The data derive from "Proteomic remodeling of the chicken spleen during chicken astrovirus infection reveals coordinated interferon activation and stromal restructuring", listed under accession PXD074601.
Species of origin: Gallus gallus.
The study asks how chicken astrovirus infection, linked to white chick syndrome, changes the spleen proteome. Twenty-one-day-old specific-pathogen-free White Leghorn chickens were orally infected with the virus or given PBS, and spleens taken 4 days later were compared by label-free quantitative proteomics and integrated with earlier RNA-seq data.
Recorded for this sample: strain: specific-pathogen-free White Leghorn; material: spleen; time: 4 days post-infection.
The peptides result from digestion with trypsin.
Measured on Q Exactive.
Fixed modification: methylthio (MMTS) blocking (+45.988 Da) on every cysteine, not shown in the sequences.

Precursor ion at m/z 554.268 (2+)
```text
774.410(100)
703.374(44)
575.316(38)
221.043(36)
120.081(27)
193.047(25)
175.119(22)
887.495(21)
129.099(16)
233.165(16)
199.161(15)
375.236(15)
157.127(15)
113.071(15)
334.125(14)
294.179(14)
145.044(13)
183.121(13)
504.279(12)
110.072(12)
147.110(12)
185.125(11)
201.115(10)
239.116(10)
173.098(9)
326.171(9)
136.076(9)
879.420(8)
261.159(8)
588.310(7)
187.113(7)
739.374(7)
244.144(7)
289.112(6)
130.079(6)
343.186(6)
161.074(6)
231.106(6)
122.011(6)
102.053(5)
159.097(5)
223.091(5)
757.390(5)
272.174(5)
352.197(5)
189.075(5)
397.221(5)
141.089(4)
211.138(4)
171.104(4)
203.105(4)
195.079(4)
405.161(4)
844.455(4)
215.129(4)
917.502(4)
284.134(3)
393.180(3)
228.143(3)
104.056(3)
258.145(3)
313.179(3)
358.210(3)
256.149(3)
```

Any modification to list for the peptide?
No, nothing to report.

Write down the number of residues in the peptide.
It contains 10 residues.

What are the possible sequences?
CAIAQAESLR
Reliability: near certain

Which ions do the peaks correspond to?
y7 = 774.410, y6 = 703.374, y5 = 575.316, b2 = 221.043, a2 = 193.047, y1 = 175.119, y8 = 887.495, y3 = 375.236, b3 = 334.125, y4 = 504.279, y6-H2O 2+ = 343.186, a1 = 122.011, y7-NH3 = 757.390, b4 = 405.161, y3-NH3 = 358.210

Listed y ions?
y1, y3, y4, y5, y6, y7 and y8.

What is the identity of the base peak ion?
mz=774.410; ion=y7; description=the last 7 residues (AQAESLR), charge 1+

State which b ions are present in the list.
b2, b3 and b4.